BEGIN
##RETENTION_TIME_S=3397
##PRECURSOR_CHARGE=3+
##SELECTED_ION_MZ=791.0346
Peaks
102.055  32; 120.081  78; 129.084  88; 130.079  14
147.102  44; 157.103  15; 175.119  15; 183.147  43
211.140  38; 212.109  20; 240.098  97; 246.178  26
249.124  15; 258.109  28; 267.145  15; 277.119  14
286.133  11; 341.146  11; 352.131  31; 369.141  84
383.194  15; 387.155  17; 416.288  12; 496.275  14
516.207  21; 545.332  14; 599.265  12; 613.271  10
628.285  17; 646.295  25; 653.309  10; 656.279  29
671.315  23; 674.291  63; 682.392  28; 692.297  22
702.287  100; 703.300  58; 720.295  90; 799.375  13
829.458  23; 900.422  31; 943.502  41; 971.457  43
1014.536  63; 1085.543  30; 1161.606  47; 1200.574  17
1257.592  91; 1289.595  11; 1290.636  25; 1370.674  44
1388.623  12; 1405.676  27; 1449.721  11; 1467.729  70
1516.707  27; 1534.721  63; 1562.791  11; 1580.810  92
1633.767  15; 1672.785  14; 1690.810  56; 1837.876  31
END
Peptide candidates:
1) EQEFFGVEDEFANFHEAVVK: 0.99
PTMs: none; Calculated monoisotopic mass: 2370.0804 Da; Explained intensity: 42%; Bonds covered: 13 of 19; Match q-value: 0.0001; Order not shown by the fragments: E1-Q2, G6-V7, D9-E10, A17-K20
Annotation: b2-H2O 240.098 | b6-H2O 720.295 | b3-H2O 369.141 | F immonium 120.081 | y13 1534.721 | y9 1014.536 | y15 1690.810 | y10 1161.606 | y8 943.502 | a1 102.055 | y16 1837.876 | y6 682.392 | b2 258.109 | y13-H2O 1516.707 | y12 1405.676 | y7 829.458 | b4-H2O 516.207 | b3 387.155 | internal-EF-CO 249.124 | internal-EF 277.119 | y15-H2O 1672.785 | y5 545.332 | y4 416.288

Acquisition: Cleaved with trypsin.